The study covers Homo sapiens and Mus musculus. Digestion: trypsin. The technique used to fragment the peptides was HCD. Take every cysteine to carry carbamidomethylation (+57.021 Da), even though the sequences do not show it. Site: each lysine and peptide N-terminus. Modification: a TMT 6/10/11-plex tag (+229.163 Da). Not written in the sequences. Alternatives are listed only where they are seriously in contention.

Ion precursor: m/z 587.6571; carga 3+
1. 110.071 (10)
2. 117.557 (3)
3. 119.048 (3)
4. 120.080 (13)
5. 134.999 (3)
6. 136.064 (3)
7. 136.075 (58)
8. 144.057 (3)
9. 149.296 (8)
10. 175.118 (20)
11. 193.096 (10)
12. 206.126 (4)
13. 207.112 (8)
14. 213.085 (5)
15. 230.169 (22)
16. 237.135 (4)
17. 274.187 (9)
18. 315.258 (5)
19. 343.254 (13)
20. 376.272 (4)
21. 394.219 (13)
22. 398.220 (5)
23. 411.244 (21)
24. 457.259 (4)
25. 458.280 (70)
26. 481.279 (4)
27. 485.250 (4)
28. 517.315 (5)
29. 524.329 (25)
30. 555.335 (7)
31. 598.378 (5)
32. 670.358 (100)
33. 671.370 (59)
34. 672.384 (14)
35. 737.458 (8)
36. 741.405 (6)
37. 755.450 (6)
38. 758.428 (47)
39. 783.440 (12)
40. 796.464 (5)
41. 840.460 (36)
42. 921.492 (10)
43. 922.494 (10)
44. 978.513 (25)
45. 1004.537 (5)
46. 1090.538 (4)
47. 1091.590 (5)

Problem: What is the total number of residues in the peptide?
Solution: Residues: 13.

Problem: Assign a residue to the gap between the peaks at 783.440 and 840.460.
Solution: Here the gap is 57.020, a match for glycine (G) with its residue mass of 57.021.

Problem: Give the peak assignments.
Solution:
- 175.118: y1
- 274.187: y2
- 411.244: y3
- 206.126: y3^2
- 524.329: y4
- 758.428: y6
- 921.492: y7
- 978.513: y8
- 1091.590: y9
- 343.254: b1
- 458.280: b2
- 555.335: b3
- 670.358: b4
- 783.440: b5
- 840.460: b6
- 394.219: y3-17
- 741.405: y6-17
- 315.258: a1
- 755.450: a5
- 213.085: int. DP
- 237.135: int. HV
- 398.220: int. FLH
- 485.250: int. SFLH
- 110.071: immonium H
- 120.080: immonium F
- 136.075: immonium Y
- 230.169: intact tag
- 922.494: y7 M+1

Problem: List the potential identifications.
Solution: IDPDLGYSFLHVR
Certainty: 99%
Other candidates: none

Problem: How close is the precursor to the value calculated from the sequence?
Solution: Against the calculated m/z of 587.6559, the error is +2.0 ppm.

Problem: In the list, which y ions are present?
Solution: y1, y2, y3, y4, y6, y7, y8 and y9.

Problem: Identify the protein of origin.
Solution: Frizzled-3 (FZD3, Q9NPG1, Homo sapiens), residues 171 to 183 (other genes whose proteins hold it: 1).

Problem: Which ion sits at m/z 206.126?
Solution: m/z: 206.126 | Ion: y3^2 | Description: the last 3 residues (HVR), charge 2+